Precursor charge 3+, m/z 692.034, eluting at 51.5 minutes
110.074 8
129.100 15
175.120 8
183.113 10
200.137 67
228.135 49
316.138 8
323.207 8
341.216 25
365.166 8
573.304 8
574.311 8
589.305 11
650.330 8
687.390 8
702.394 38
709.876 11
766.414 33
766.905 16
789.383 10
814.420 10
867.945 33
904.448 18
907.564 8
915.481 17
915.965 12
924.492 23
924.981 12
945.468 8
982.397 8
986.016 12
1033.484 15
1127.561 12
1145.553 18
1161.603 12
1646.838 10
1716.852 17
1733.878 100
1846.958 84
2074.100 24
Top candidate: NLLSDITRKESDLNNVSR
Conf.: almost certain
Close rivals: nothing close
Share of listed intensity explained: 68%; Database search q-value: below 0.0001; Order not shown by the fragments: N1-L2, T7-R8, S11-D12, N14-S17
Ion assignments: y1 at 175.120, a2 at 200.137, b2 at 228.135, b3-H2O at 323.207, b3 at 341.216, y5 at 589.305, y11-H2O++ at 650.330, y6 at 702.394, y12++ at 709.876, y13++ at 766.414, y8 at 904.448, y16-NH3++ at 915.481, y9 at 1033.484, y10 at 1161.603, y14 at 1646.838, y15-NH3 at 1716.852, y15 at 1733.878, y16 at 1846.958, parent at 2074.100

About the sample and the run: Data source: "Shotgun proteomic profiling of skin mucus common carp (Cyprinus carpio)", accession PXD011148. The sample is from Cyprinus carpio. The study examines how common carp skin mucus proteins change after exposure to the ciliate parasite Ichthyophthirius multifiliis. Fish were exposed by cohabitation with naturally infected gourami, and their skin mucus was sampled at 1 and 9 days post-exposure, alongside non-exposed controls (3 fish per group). Sample details: material: skin mucus; treatment: Ichthyophthirius multifiliis exposure by cohabitation; time: 9 days post-exposure; group: exposed 9 days. Digestion enzyme: trypsin. Measurements were performed with TripleTOF 5600 as the instrument.